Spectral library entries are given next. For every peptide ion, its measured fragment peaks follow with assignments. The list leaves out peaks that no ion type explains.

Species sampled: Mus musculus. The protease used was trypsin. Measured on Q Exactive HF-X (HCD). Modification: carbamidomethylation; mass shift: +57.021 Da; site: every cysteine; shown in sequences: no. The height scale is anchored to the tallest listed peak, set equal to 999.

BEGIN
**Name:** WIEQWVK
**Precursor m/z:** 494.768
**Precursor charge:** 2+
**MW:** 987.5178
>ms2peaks
[101.0715, 207] <imm Q>
[102.0553, 159] <imm E>
[129.1027, 642] <y1-H2O>
[130.0867, 290] <y1-NH3>
[147.1133, 643] <y1>
[159.0918, 999] <imm W>
[272.1759, 888] <a2>
[432.2611, 235] <y3>
[671.3568, 273] <y5-H2O>
[689.3619, 771] <y5>
[802.4452, 592] <y6>
END
How sure: 0.98

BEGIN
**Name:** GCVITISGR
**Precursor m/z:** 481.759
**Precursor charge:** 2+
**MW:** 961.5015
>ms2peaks
[175.1194, 158] <y1>
[190.0646, 134] <a2>
[218.0598, 874] <b2>
[317.1281, 360] <b3>
[319.1731, 154] <y3>
[432.2577, 220] <y4>
[533.3056, 824] <y5>
[646.3889, 999] <y6>
[745.4578, 576] <y7>
END
How sure: 0.99

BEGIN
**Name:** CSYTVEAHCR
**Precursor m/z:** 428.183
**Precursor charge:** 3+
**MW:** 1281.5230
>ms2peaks
[102.0554, 267] <imm E>
[110.0718, 524] <imm H>
[133.0433, 632] <a1>
[136.0758, 832] <imm Y>
[173.1288, 477] <internal TV-CO>
[175.1194, 347] <y1>
[201.1237, 238] <internal TV>
[220.0756, 404] <a2>
[236.6085, 160] <y3^2>
[237.1249, 237] <internal YT-CO>
[248.0697, 227] <b2>
[265.1182, 157] <internal YT>
[272.1261, 281] <y4^2>
[327.6426, 247] <y5-H2O^2>
[335.1491, 317] <y2>
[336.6485, 209] <y5^2>
[386.1826, 372] <y6^2>
[436.7070, 504] <y7^2>
[472.2094, 459] <y3>
[518.2377, 234] <y8^2>
[543.2471, 670] <y4>
[672.2889, 999] <y5>
[771.3564, 427] <y6>
[872.4033, 399] <y7>
END
How sure: 0.99